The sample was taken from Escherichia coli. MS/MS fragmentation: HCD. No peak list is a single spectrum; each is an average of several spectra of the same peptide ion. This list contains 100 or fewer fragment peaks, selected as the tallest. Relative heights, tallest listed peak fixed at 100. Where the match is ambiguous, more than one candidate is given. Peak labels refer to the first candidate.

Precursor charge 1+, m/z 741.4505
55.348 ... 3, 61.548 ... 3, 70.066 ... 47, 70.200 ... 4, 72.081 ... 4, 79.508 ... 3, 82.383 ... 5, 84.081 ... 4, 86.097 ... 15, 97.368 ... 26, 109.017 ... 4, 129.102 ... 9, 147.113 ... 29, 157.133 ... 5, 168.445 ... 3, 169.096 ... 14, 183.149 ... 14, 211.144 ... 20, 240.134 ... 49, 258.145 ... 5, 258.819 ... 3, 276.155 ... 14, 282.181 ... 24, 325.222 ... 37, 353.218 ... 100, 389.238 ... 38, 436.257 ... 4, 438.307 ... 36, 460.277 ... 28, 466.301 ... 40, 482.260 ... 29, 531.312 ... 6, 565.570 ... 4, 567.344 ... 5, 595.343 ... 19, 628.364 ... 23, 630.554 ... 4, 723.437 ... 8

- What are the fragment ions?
  imm P 70.066, imm K-NH3 84.081, imm L/I 86.097, y(1)-H2O 129.102, y(1) 147.113, int(PA) 169.096, a(2) 183.149, b(2) 211.144, int(PAA) 240.134, y(2)-H2O 258.145, y(2) 276.155, b(3) 282.181, a(4) 325.222, b(4) 353.218, y(3) 389.238, a(5) 438.307, y(4) 460.277, b(5) 466.301, int(PAALE) 482.260, y(5) 531.312, a(6) 567.344, b(6) 595.343, y(6) 628.364, precursor-H2O 723.437

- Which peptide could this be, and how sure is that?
  1. LPAALEK - 90%
2. LPAAIEK - 5%

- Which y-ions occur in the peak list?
  y1, y2, y3, y4, y5 and y6.

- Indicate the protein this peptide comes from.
  Outer membrane protein assembly factor BamC (bamC, P0A903), residues 255 to 261; it is shared, with other genes numbering 1.

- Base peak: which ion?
  The signal at m/z 353.218 is annotated b(4): the first 4 residues (LPAA), charge 1+.